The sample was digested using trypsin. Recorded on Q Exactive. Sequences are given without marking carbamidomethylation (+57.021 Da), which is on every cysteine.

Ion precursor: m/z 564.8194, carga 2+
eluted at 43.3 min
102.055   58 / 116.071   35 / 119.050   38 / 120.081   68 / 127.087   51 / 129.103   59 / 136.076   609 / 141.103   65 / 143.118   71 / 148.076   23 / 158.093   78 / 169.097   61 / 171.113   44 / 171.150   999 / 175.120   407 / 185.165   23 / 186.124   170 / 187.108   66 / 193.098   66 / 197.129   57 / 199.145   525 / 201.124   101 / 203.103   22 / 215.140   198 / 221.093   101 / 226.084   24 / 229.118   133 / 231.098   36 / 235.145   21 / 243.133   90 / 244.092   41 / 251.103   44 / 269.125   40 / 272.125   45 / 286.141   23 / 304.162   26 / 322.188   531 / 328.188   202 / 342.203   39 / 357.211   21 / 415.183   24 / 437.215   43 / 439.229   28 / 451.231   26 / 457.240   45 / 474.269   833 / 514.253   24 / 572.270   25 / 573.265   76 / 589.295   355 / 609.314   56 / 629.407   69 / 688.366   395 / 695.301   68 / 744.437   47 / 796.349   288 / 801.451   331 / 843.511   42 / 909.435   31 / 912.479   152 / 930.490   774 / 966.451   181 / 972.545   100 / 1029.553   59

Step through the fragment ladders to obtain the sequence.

In neutral form, the 2+ precursor at m/z 564.8194 has a mass of 1127.624 Da.

y series | from C-terminus | start H2O + H+ (19.018):
y1 175.120: +156.102 = R
y2 304.162: +129.042 = E
y4 474.269: +170.107 = maybe A + V, or G + L/I; order not shown
y5 589.295: +115.026 = D
y6 688.366: +99.071 = V
y7 801.451: +113.085 = L/I
y8 930.490: +129.039 = E
y9 1029.553: +99.063 = V
From the final y ion to the whole peptide (MH+): 99.08 = V

b series, N-terminal residue first, counted from a proton (1.007):
b2 199.145: +198.138 = a mass that would fit V + V
b3 328.188: +129.043 = E

So far the sequence reads VVELVD[gap 170.107]ER, with masses in place of the unread parts. I and L are not distinguished.

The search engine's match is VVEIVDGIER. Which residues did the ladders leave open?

Gap 170.107 -> GI (170.106)
Its calculated mass is 1127.619 Da, and the precursor gives 1127.624.

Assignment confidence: 0.99
Peak identities:
y1 175.120
y2 304.162
y4 474.269
y5 589.295
y6 688.366
y7 801.451
y8 930.490
y9 1029.553
b2 199.145
b3 328.188
y1-NH3 158.093
y4-NH3 457.240
y5-NH3 572.270
y8-H2O 912.479
a2 171.150
int. GI-CO 143.118
int. GI 171.113
int. VE-CO 201.124
int. EI-CO 215.140
int. VE 229.118
int. EI 243.133
int. VDG 272.125
int. DGI 286.141
int. VEI 342.203
int. DGIE 415.183
immonium E 102.055
Probably co-isolated: YGITEEDFR, 2+, precursor 565.26. Ions: b2 221.093, y2 322.188, y3 437.215, y5 695.301, y6 796.349, y7 909.435, y8 966.451